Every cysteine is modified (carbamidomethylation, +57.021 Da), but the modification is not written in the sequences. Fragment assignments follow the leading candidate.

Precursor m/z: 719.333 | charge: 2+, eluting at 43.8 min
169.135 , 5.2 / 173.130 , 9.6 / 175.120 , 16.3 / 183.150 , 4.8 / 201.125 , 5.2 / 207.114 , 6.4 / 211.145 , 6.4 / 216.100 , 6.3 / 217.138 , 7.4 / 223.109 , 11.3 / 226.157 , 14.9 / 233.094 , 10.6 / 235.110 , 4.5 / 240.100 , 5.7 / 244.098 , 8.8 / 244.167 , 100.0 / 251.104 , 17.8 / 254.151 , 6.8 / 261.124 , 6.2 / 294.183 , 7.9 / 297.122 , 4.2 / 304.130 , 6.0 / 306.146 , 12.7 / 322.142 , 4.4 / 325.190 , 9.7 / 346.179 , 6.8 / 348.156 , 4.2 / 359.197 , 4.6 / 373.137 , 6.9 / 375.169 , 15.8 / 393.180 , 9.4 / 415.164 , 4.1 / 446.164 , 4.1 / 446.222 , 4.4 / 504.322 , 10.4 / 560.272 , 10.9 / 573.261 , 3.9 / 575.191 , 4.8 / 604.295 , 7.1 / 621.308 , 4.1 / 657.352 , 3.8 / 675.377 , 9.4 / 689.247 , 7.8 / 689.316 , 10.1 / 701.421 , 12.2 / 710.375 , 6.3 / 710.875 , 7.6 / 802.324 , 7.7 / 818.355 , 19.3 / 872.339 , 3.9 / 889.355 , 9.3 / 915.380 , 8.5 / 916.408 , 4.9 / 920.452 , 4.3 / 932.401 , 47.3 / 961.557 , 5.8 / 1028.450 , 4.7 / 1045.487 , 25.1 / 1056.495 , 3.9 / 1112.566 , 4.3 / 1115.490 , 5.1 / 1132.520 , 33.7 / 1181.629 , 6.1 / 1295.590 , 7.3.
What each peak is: 244.167: y2 +PK | 359.197: y3 +D | 560.272: y5 +NS | 689.316: y6 +E | 818.355: y7 +E | 932.401: y8 +N | 1045.487: y9 +L | 1132.520: y10 +S | 1295.590: y11 +Y | 306.146: b3 +AAY | 393.180: b4 +S | 226.157: y2-H2O | 915.380: y8-NH3 | 1115.490: y10-NH3 | 375.169: b4-H2O | 173.130: internal SL-CO | 201.125: internal SL | 207.114: internal AY-CO | 223.109: internal YS-CO | 233.094: internal YS-H2O | 235.110: internal AY | 251.104: internal YS | 304.130: internal AYS-H2O | 322.142: internal AYS | 373.137: internal NEE
Call: AAYSLNEENSDPK
Confidence in the match: 99%
Mods: none | Chemical formula: C60H92N16O25 | Share of listed intensity explained: 62% | Bonds covered: 9 of 12

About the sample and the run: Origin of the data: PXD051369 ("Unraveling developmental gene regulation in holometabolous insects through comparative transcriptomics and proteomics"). The sample comes from Bombyx mori. Experimental condition: material: whole animal; time: egg, freshly laid (white); stage: egg. Protein digestion was performed with trypsin. The measurements used Orbitrap Exploris 480 as the mass spectrometer and HCD for fragmentation.